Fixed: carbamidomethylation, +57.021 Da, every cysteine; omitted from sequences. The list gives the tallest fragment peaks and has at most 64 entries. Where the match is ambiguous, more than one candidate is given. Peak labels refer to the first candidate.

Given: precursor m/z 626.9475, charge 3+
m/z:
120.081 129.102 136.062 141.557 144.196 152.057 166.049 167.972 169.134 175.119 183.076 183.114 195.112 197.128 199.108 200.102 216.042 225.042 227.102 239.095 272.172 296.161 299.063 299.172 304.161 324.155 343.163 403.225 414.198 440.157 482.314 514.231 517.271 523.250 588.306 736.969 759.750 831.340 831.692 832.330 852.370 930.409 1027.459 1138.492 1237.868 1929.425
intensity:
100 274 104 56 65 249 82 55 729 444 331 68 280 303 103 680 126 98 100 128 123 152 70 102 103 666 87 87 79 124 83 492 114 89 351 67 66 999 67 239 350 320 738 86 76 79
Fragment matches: y1 +R 175.119 | y2 +E 304.161 | y3 +V 403.225 | y4 +N 517.271 | y5 +A 588.306 | y6 +Y(+79.97) 831.340 | y7 +V 930.409 | y8 +P 1027.459 | y8^2+ 514.231 | b2 +AQ 200.102 | b3 +V 299.172 | b4 +D 414.198 | b8 852.370 | y9-H2O 1138.492 | b2-NH3 183.076 | PV-CO internal 169.134 | PP internal 195.112 | PV internal 197.128 | PE-CO internal 199.108 | PE internal 227.102 | PPE internal 324.155 | QVD internal 343.163 | PVY(+79.97) internal 440.157 | imm Y(ph) 216.042
Candidates, best first: {"AQVDDPPEPVY(+79.97)ANVER": "confident"}
Elemental formula: C78H120N21O31P | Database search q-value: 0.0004 | Protein: Isoform 2 of Rho GTPase-activating protein 27 (Arhgap27, A2AB59-2) | Residues: 18-33 | Residues whose order the peaks leave open: A1-Q2, D5-E8

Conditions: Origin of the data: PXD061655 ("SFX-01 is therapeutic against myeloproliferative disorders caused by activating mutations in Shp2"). The material is from Mus musculus. Sample details: material: CD11b+ myeloid bone marrow cells; genotype: Ptpn11 D61G heterozygous; time: 2 h; medium: serum-free medium; extract: TiO2-enriched phosphopeptides. Proteolysis: trypsin. Instrument of acquisition: Q Exactive.